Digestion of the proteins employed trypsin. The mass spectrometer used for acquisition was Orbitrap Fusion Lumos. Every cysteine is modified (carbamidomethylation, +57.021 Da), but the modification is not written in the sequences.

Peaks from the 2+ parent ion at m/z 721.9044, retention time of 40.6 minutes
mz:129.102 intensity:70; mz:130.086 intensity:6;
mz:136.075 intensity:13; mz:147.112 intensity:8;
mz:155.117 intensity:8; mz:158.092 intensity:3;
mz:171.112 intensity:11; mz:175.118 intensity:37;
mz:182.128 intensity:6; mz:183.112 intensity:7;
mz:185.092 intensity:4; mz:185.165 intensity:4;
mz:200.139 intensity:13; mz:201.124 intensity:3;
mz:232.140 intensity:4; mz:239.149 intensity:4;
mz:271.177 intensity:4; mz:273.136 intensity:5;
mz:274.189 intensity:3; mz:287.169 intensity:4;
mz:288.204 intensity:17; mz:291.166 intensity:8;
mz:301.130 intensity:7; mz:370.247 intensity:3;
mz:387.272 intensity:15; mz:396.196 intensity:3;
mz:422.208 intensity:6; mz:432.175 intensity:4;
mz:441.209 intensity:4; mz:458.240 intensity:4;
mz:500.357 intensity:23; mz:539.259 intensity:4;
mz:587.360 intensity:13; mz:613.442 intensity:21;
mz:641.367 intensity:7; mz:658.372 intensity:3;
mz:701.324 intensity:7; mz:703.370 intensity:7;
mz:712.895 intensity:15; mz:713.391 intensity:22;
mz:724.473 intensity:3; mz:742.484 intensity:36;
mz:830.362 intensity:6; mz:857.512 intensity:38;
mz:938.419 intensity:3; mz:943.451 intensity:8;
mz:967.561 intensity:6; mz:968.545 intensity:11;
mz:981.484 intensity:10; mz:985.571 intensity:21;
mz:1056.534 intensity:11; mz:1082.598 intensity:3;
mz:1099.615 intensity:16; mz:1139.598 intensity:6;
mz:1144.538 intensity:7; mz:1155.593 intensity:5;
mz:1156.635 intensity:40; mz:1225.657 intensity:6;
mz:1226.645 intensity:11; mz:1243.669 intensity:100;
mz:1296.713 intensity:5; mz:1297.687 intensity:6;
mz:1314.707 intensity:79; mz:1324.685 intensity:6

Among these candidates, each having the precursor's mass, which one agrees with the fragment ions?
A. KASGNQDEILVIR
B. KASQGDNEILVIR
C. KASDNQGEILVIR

Final answer: A, KASGNQDEILVIR. For the b and y ions, the match counts are 20 for A, 16 for B and 16 for C.

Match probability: 99%
Peaks accounted for:
| m/z | ion |
|---|---|
| 158.092 | y1-NH3 |
| 175.118 | y1 |
| 182.128 | b2-H2O |
| 183.112 | b2-NH3 |
| 200.139 | b2 |
| 271.177 | y2-NH3 |
| 287.169 | b3 |
| 288.204 | y2 |
| 370.247 | y3-NH3 |
| 387.272 | y3 |
| 441.209 | b5-NH3 |
| 458.240 | b5 |
| 500.357 | y4 |
| 613.442 | y5 |
| 701.324 | b7 |
| 712.895 | prec-H2O 2+ |
| 713.391 | prec-NH3 2+ |
| 724.473 | y6-H2O |
| 742.484 | y6 |
| 830.362 | b8 |
| 857.512 | y7 |
| 943.451 | b9 |
| 967.561 | y8-H2O |
| 968.545 | y8-NH3 |
| 985.571 | y8 |
| 1056.534 | b10 |
| 1082.598 | y9-NH3 |
| 1099.615 | y9 |
| 1139.598 | y10-NH3 |
| 1155.593 | b11 |
| 1156.635 | y10 |
| 1225.657 | y11-H2O |
| 1226.645 | y11-NH3 |
| 1243.669 | y11 |
| 1297.687 | y12-NH3 |
| 1314.707 | y12 |